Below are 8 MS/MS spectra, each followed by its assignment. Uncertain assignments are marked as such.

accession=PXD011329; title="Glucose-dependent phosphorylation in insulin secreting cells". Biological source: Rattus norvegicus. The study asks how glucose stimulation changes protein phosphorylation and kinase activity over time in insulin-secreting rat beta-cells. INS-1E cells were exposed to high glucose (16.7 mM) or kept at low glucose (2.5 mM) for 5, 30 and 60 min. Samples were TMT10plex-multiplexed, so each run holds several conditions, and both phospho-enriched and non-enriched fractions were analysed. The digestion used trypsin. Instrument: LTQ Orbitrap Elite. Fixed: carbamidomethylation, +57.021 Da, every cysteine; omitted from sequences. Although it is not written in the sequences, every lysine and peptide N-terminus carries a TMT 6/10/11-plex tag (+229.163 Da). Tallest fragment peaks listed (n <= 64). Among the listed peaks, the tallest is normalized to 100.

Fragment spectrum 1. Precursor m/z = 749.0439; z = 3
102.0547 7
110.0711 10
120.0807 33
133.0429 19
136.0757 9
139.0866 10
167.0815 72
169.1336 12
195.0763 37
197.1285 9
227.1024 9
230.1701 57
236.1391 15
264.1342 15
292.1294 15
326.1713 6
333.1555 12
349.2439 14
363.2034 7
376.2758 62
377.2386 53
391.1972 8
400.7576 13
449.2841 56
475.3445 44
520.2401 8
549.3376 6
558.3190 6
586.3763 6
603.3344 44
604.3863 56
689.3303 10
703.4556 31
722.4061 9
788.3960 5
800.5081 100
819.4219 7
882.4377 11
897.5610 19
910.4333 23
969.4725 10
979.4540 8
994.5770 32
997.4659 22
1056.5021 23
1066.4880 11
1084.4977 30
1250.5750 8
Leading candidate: FPEFCSSPS(+79.97)PPVEVK [95%]
Source protein: Integrator complex subunit 3 (Ints3, A0A8I6G926) | Order not fixed by the main ion series: P2-E3, F4-C5, P8-S9
Interpreted peaks: [(102.0547, "Imm-E"), (120.0807, "Imm-F"), (133.0429, "Imm-C(cam)"), (169.1336, "PV-CO internal"), (197.1285, "PV internal"), (227.1024, "PE internal"), (230.1701, "cleaved tag"), (326.1713, "PVE internal"), (349.2439, "a1"), (376.2758, "y1"), (377.2386, "b1"), (400.7576, "y5²⁺"), (449.2841, "y6²⁺"), (475.3445, "y2"), (586.3763, "y3-H2O"), (603.3344, "b3"), (604.3863, "y3"), (703.4556, "y4"), (800.5081, "y5"), (882.4377, "a5"), (897.5610, "y6"), (910.4333, "b5"), (969.4725, "a6"), (979.4540, "b6-H2O"), (997.4659, "b6"), (1056.5021, "a7"), (1066.4880, "b7-H2O"), (1084.4977, "b7"), (1250.5750, "b9-H3PO4")]

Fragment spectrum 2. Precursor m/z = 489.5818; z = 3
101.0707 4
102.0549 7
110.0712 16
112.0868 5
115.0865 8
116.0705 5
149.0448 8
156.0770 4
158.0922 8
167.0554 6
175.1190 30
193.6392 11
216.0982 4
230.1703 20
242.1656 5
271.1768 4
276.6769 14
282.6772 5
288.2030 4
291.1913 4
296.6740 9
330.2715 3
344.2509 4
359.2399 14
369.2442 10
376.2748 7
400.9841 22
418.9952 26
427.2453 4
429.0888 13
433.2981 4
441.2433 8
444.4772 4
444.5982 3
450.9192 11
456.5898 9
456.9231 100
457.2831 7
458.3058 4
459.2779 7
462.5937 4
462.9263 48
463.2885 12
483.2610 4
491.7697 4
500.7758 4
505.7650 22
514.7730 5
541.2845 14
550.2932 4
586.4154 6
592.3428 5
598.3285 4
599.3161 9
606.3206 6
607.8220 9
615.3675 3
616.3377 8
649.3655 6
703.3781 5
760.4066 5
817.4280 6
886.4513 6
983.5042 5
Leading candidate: RPS(+79.97)GGSQEALR [99%]
Source protein: Small G protein signaling modulator 2 (Sgsm2, A0A0U1RS33) | Order not fixed by the main ion series: S3-G5, Q7-E8
Interpreted peaks: [(101.0707, "Imm-Q"), (102.0549, "Imm-E"), (112.0868, "Imm-R-NH3"), (158.0922, "y1-NH3"), (175.1190, "y1"), (193.6392, "b1²⁺"), (216.0982, "SQ internal"), (230.1703, "cleaved tag"), (242.1656, "b2²⁺"), (271.1768, "y2-NH3"), (276.6769, "b3-H3PO4²⁺"), (288.2030, "y2"), (359.2399, "y3"), (441.2433, "b7-H3PO4²⁺"), (456.9231, "prec-H3PO4³⁺"), (505.7650, "b8-H3PO4²⁺"), (541.2845, "b9-H3PO4²⁺"), (598.3285, "y5-H2O"), (599.3161, "y5-NH3"), (616.3377, "y5"), (703.3781, "y6")]

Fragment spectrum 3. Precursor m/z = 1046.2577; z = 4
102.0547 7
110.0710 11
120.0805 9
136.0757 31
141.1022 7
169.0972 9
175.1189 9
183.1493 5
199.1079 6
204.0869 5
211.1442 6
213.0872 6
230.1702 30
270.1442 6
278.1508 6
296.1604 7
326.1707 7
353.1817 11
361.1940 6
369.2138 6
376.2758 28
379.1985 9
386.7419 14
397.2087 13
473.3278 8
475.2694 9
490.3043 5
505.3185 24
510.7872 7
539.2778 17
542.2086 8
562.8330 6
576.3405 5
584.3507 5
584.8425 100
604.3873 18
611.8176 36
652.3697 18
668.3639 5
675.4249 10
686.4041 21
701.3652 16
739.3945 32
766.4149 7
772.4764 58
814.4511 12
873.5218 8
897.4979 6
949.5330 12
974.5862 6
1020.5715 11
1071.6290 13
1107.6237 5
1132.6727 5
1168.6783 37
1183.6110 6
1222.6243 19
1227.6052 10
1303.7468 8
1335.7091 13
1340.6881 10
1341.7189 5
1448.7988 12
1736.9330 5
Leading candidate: GHDLSPLASDILT(+79.97)NTSGSMDEGDDYLPPTTPAVEK [35%]; or GHDLSPLASDILTNTS(+79.97)GSMDEGDDYLPPTTPAVEK [25%]; or GHDLSPLASDILTNTSGS(+79.97)MDEGDDYLPPTTPAVEK [25%]; or GHDLSPLASDILTNT(+79.97)SGSMDEGDDYLPPTTPAVEK [10%]
Source protein: Microtubule-associated protein 2 (Map2, P15146)
Interpreted peaks, taking the likeliest candidate: [(102.0547, "Imm-E"), (110.0710, "Imm-H"), (136.0757, "Imm-Y"), (141.1022, "PA-CO internal"), (169.0972, "PA internal"), (183.1493, "PL-CO internal"), (199.1079, "PT internal"), (211.1442, "PL internal"), (230.1702, "cleaved tag"), (270.1442, "b3²⁺"), (278.1508, "PPT-H2O internal"), (296.1604, "PPT internal"), (361.1940, "b5-H2O²⁺"), (369.2138, "SPLA internal"), (376.2758, "y1"), (386.7419, "y5²⁺"), (397.2087, "PPTT internal"), (475.2694, "b7²⁺"), (505.3185, "y2"), (510.7872, "b8²⁺"), (539.2778, "b3"), (584.8425, "y9²⁺"), (604.3873, "y3"), (611.8176, "b10²⁺"), (668.3639, "b11²⁺"), (675.4249, "y4"), (739.3945, "b5"), (766.4149, "b13-H3PO4²⁺"), (772.4764, "y5"), (873.5218, "y6"), (949.5330, "b7"), (1020.5715, "b8"), (1071.6290, "y8"), (1168.6783, "y9"), (1222.6243, "b10"), (1335.7091, "b11"), (1448.7988, "b12")]

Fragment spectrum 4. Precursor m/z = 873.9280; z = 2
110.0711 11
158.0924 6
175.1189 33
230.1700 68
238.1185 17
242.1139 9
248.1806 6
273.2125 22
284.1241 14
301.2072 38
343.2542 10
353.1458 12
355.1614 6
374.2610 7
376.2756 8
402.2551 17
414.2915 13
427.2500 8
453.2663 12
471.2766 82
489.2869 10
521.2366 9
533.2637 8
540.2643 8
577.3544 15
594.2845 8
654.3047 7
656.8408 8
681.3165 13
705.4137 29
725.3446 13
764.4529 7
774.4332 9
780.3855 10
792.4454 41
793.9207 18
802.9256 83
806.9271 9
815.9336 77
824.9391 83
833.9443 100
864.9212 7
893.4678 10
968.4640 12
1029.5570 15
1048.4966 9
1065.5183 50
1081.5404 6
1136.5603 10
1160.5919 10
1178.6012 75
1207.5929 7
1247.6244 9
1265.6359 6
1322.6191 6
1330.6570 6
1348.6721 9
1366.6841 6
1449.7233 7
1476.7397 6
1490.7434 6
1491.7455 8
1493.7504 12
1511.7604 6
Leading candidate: ATS(+79.97)PSTLVSTGSSSR [98%]
Source protein: Microtubule-associated protein 4 (Map4, Q5M7W5) | Order not fixed by the main ion series: S5-T6, T10-S14
Interpreted peaks: [(158.0924, "y1-NH3"), (175.1189, "y1"), (230.1700, "cleaved tag"), (273.2125, "a1"), (301.2072, "b1"), (374.2610, "a2"), (402.2551, "b2"), (471.2766, "b3-H3PO4"), (594.2845, "y6"), (681.3165, "y7"), (780.3855, "y8"), (824.9391, "prec-H3PO4²⁺"), (864.9212, "prec-H2O²⁺"), (893.4678, "y9"), (1081.5404, "y11"), (1160.5919, "y12-H2O"), (1178.6012, "y12"), (1247.6244, "y13-H3PO4"), (1348.6721, "y14-H3PO4")]

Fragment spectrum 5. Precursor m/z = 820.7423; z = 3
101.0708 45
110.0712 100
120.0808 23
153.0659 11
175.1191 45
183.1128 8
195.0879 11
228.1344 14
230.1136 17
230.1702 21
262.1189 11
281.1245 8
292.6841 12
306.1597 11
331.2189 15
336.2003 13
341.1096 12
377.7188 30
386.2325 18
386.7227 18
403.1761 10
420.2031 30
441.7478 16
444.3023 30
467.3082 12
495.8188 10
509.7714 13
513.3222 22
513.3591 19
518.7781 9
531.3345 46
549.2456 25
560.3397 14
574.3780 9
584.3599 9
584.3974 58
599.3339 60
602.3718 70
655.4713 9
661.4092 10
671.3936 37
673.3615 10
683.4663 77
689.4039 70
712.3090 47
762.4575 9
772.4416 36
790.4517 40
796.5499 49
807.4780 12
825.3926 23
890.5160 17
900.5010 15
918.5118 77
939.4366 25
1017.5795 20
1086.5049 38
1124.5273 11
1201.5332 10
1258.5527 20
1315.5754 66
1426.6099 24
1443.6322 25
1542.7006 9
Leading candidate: TISASTQVQGGDFNLYENMR [99%]
Source protein: Dihydropyrimidinase-related protein 5 (Dpysl5, Q9JHU0) | Order not fixed by the main ion series: none
Interpreted peaks: [(101.0708, "Imm-Q"), (120.0808, "Imm-F"), (175.1191, "y1"), (228.1344, "QV internal"), (230.1136, "TQ internal"), (230.1702, "cleaved tag"), (262.1189, "FN internal"), (306.1597, "y2"), (331.2189, "b1"), (403.1761, "y3-NH3"), (420.2031, "y3"), (444.3023, "b2"), (513.3222, "b3-H2O"), (531.3345, "b3"), (549.2456, "y4"), (574.3780, "a4"), (584.3599, "b4-H2O"), (602.3718, "b4"), (661.4092, "a5"), (671.3936, "b5-H2O"), (689.4039, "b5"), (712.3090, "y5"), (762.4575, "a6"), (772.4416, "b6-H2O"), (790.4517, "b6"), (825.3926, "y6"), (890.5160, "a7"), (900.5010, "b7-H2O"), (918.5118, "b7"), (939.4366, "y7"), (1017.5795, "b8"), (1086.5049, "y8"), (1201.5332, "y9"), (1258.5527, "y10"), (1315.5754, "y11"), (1426.6099, "y12-NH3"), (1443.6322, "y12"), (1542.7006, "y13")]

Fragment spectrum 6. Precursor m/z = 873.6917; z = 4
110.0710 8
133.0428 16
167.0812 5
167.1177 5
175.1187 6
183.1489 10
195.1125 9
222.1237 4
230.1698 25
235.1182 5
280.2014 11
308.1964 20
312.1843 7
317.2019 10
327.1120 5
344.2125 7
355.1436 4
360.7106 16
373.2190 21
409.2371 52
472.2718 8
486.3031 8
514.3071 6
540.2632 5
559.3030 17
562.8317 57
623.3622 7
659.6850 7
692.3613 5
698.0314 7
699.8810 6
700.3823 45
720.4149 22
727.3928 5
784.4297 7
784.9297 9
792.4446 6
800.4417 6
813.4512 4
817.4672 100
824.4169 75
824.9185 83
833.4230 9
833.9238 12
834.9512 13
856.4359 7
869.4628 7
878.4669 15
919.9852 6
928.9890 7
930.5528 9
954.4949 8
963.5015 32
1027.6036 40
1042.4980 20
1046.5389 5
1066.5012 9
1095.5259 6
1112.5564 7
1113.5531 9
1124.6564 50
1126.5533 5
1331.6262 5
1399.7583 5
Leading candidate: NQSPAEADKPATSTS(+79.97)PSCPPLPPHLPTR [65%]; or NQSPAEADKPATST(+79.97)SPSCPPLPPHLPTR [15%]; or NQSPAEADKPATS(+79.97)TSPSCPPLPPHLPTR [10%]; or NQSPAEADKPATSTSPS(+79.97)CPPLPPHLPTR [10%]
Source protein: Nuclear pore complex protein Nup88 (Nup88, O08658)
Interpreted peaks, taking the likeliest candidate: [(110.0710, "Imm-H"), (133.0428, "Imm-C(cam)"), (167.1177, "PP-CO internal"), (175.1187, "y1"), (195.1125, "PP internal"), (230.1698, "cleaved tag"), (235.1182, "PH internal"), (308.1964, "PPL internal"), (312.1843, "y5²⁺"), (344.2125, "b1"), (355.1436, "CPP internal"), (360.7106, "y6²⁺"), (373.2190, "y3"), (409.2371, "y7²⁺"), (472.2718, "b2"), (486.3031, "y4"), (514.3071, "y9²⁺"), (559.3030, "b3"), (562.8317, "y10²⁺"), (623.3622, "y5"), (700.3823, "b9²⁺"), (720.4149, "y6"), (727.3928, "b5"), (784.4297, "b11²⁺"), (784.9297, "b11²⁺+i"), (800.4417, "y7-NH3"), (817.4672, "y7"), (834.9512, "b12²⁺"), (856.4359, "b6"), (869.4628, "b13-H2O²⁺"), (878.4669, "b13²⁺"), (919.9852, "b14-H2O²⁺"), (928.9890, "b14²⁺"), (930.5528, "y8"), (963.5015, "b15-H3PO4²⁺"), (1027.6036, "y9"), (1042.4980, "b8"), (1095.5259, "b17-H2O²⁺"), (1124.6564, "y10"), (1399.7583, "b9")]

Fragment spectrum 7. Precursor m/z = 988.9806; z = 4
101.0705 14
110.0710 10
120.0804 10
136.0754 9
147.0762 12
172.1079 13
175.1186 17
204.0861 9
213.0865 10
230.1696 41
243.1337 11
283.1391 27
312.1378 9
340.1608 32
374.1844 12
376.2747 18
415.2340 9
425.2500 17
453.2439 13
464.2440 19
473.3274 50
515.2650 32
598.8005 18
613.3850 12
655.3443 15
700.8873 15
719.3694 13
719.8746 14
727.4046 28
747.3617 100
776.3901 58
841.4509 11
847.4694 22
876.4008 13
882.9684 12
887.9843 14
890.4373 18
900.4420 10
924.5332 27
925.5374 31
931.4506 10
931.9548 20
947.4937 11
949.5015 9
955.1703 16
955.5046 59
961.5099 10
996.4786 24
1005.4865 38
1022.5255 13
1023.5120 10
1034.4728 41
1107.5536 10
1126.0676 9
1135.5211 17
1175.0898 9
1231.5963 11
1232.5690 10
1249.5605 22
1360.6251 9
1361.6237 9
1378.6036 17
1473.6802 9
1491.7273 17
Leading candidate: SES(+79.97)PKELQNPMTEPGQGILENTGTEPGETSTR [75%]; or S(+79.97)ESPKELQNPMTEPGQGILENTGTEPGETSTR [20%]
Source protein: UBL fusion protein SDE2 (Sde2, Q5BJN8)
Interpreted peaks, taking the likeliest candidate: [(101.0705, "Imm-Q"), (175.1186, "y1"), (230.1696, "cleaved tag"), (243.1337, "EL internal"), (283.1391, "PGQ internal"), (340.1608, "QNP internal"), (374.1844, "y7²⁺"), (453.2439, "LQNP internal"), (464.2440, "y4"), (515.2650, "b3-H3PO4"), (598.8005, "b6²⁺"), (655.3443, "b7²⁺"), (719.3694, "b8²⁺"), (719.8746, "b8²⁺+i"), (727.4046, "b9-H3PO4²⁺"), (747.3617, "y7"), (776.3901, "b9²⁺"), (841.4509, "b11-H3PO4²⁺"), (876.4008, "y8"), (890.4373, "b11²⁺"), (931.9548, "b12-H2O²⁺"), (996.4786, "b13-H2O²⁺"), (1005.4865, "b13²⁺"), (1034.4728, "y10"), (1126.0676, "b17-H3PO4²⁺"), (1135.5211, "y11"), (1231.5963, "b18²⁺"), (1249.5605, "y12"), (1378.6036, "y13"), (1473.6802, "y14-H2O")]

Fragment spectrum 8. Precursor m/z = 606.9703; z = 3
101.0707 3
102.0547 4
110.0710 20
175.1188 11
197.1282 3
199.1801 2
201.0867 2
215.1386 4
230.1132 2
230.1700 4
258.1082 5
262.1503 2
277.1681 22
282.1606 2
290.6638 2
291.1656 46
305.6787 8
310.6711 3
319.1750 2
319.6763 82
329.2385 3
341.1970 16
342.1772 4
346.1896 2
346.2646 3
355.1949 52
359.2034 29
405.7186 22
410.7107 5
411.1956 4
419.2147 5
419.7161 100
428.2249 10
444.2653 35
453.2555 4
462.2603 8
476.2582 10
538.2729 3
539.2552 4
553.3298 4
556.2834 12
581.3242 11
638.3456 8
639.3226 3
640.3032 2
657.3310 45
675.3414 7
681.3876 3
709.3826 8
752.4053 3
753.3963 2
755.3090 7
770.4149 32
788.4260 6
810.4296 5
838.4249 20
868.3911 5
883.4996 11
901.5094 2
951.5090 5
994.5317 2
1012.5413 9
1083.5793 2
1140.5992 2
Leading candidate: VDHGAEIITQS(+79.97)PSR [99%]
Source protein: Microtubule-associated protein 2 (Map2, P15146) | Order not fixed by the main ion series: T9-S11
Interpreted peaks: [(101.0707, "Imm-Q"), (102.0547, "Imm-E"), (110.0710, "Imm-H"), (175.1188, "y1"), (197.1282, "IT-H2O internal"), (201.0867, "AE internal"), (215.1386, "IT internal"), (230.1132, "TQ internal"), (230.1700, "cleaved tag"), (258.1082, "GAE internal"), (262.1503, "y2"), (282.1606, "b3-H2O²⁺"), (291.1656, "b3²⁺"), (310.6711, "b4-H2O²⁺"), (319.6763, "b4²⁺"), (329.2385, "b1"), (341.1970, "y3-H2O"), (342.1772, "y3-NH3"), (346.1896, "b5-H2O²⁺"), (355.1949, "b5²⁺"), (359.2034, "y3"), (410.7107, "b6-H2O²⁺"), (419.7161, "b6²⁺"), (428.2249, "y4-H3PO4"), (444.2653, "b2"), (476.2582, "b7²⁺"), (553.3298, "a3"), (556.2834, "y5-H3PO4"), (581.3242, "b3"), (638.3456, "b4"), (657.3310, "y6-H3PO4"), (681.3876, "a5"), (709.3826, "b5"), (755.3090, "y6"), (770.4149, "y7-H3PO4"), (810.4296, "a6"), (838.4249, "b6"), (868.3911, "y7"), (883.4996, "y8-H3PO4"), (951.5090, "b7"), (1012.5413, "y9-H3PO4"), (1083.5793, "y10-H3PO4"), (1140.5992, "y11-H3PO4")]